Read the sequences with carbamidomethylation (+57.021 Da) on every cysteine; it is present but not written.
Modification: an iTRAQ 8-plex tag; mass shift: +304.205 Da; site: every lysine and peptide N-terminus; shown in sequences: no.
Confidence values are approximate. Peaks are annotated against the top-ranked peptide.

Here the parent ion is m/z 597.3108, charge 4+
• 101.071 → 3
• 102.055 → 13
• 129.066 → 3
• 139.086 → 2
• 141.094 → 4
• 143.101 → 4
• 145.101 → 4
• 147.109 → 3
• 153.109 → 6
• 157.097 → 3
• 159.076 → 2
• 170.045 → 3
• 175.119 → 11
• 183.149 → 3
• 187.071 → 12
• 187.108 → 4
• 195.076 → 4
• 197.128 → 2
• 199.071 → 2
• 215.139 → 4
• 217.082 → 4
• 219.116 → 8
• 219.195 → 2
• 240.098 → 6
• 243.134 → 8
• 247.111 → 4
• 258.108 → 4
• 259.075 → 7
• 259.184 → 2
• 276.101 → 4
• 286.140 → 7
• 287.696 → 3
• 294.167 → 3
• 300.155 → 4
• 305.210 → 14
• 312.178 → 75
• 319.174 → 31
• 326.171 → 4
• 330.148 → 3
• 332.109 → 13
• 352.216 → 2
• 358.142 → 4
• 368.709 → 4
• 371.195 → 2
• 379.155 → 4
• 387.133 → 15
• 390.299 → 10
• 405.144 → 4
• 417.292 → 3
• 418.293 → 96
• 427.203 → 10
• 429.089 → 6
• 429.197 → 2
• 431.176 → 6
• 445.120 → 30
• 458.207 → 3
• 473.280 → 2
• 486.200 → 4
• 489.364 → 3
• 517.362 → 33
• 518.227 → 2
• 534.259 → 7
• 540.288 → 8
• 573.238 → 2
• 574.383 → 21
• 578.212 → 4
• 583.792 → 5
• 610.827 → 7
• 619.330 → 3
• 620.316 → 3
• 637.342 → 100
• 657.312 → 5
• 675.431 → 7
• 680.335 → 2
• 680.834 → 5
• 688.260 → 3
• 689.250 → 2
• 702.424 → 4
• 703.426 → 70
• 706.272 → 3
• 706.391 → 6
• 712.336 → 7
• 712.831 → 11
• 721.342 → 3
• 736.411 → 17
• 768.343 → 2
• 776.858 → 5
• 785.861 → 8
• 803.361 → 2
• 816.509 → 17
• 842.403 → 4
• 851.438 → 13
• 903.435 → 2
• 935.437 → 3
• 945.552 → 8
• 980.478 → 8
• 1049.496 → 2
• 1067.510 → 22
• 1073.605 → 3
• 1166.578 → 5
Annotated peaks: 101.07 [Q immonium], 102.06 [E immonium], 157.10 [int(VG)], 159.08 [int(GE-CO)], 175.12 [y1], 187.07 [int(GE)], 187.11 [int(VS)], 197.13 [int(VP)], 199.07 [int(SE-H2O)], 215.14 [int(EL-CO)], 217.08 [int(SE)], 219.12 [int(M(+15.99)V-CO)], 240.10 [int(EQ-H2O)], 243.13 [int(EL)], 247.11 [int(M(+15.99)V)], 258.11 [int(EQ)], 276.10 [int(QM(+15.99))], 286.14 [int(VGE)], 294.17 [y2-H2O], 300.16 [int(GEL)], 305.21 [whole tag], 312.18 [y2], 319.17 [y5++], 326.17 [int(PLD)], 332.11 [int(SED)], 368.71 [y6++], 371.20 [int(LEQ)], 387.13 [int(EQM(+15.99)-H2O)], 390.30 [a1], 405.14 [int(EQM(+15.99))], 418.29 [b1], 427.20 [y3], 429.20 [int(GELE)], 431.18 [int(VSED)], 489.36 [a2], 517.36 [b2], 518.23 [int(LEQM(+15.99))], 534.26 [y9++], 540.29 [y4], 574.38 [b3], 583.79 [y10++], 619.33 [y5-H2O], 620.32 [y5-NH3], 637.34 [y5], 657.31 [y11++], 675.43 [a4], 703.43 [b4], 712.34 [y12-H2O++], 712.83 [y12-NH3++], 721.34 [y12++], 736.41 [y6], 776.86 [y13-H2O++], 785.86 [y13++], 816.51 [b5], 842.40 [y14++], 851.44 [y7], 903.44 [y16-CH4SO++], 935.44 [y16++], 945.55 [b6], 980.48 [y8], 1049.50 [y9-H2O], 1067.51 [y9], 1073.61 [b7], 1166.58 [y10]
Matches:
1. IVGELEQM(+15.99)VSEDVPLDHR: almost certain
PTMs: oxidation on M8
Molecular formula: C95[13C]7H168N27[15N]O35S
Monoisotopic mass: 2385.2153 Da
Bond coverage: 17 of 17
Observed mass: 2385.214 Da
Stretches of unproven order: none

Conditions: In terms of species, the sample is from Rattus rattus. Experimental condition: material: INS-1E insulinoma cells; strain: INS-1E. Digestion was done with trypsin. MS instrument: LTQ Orbitrap Velos | fragmentation: HCD.